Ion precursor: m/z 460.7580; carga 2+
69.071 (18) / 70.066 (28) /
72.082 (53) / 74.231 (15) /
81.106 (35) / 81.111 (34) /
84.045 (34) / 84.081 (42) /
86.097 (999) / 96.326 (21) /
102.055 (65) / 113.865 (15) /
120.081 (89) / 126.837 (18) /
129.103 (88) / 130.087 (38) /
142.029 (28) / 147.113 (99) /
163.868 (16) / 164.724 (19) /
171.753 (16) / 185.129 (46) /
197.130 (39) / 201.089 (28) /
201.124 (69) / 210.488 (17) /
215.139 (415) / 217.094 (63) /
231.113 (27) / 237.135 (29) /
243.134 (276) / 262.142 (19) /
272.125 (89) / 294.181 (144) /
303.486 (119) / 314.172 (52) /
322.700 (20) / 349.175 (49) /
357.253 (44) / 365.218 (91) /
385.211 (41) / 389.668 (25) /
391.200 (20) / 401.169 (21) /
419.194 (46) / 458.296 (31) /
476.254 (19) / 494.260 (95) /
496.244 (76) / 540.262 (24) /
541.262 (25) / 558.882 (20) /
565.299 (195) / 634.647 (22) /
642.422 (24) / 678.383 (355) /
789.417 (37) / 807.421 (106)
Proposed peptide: LEIAEAFK
Chance of being right: 0.99
Runners-up: none in contention
Modified residues: none
Chemical formula: C43H69N9O13
Calculated mass: 919.5015 Da
Explained intensity: 76%
Cleavages seen: 7 of 7
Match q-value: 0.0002
Species: Drosophila melanogaster
Observed mass: 919.501 Da
Order taken from the database: none
Fragment ions:
y1	147.113
y2	294.181
y3	365.218
y4	494.260
y5	565.299
y6	678.383
y7	807.421
b2	243.134
y1-H2O	129.103
y1-NH3	130.087
y4-H2O	476.254
y7-H2O	789.417
a2	215.139
int(IA)	185.129
int(AE)	201.089
int(AEA)	272.125
int(EIA)	314.172
int(IAEA)	385.211
int(AEAF)	419.194
imm(E-H2O)	84.045
imm(K-NH3)	84.081
imm(L/I)	86.097
imm(E)	102.055
imm(F)	120.081

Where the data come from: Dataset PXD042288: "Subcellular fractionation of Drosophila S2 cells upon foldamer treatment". Material from Drosophila melanogaster was analysed. Recorded for this sample: material: cultured cells; medium: Schneider's Drosophila medium; time: 48 h. Protein digestion was performed with trypsin. The measurements used Q Exactive HF as the mass spectrometer and HCD for fragmentation.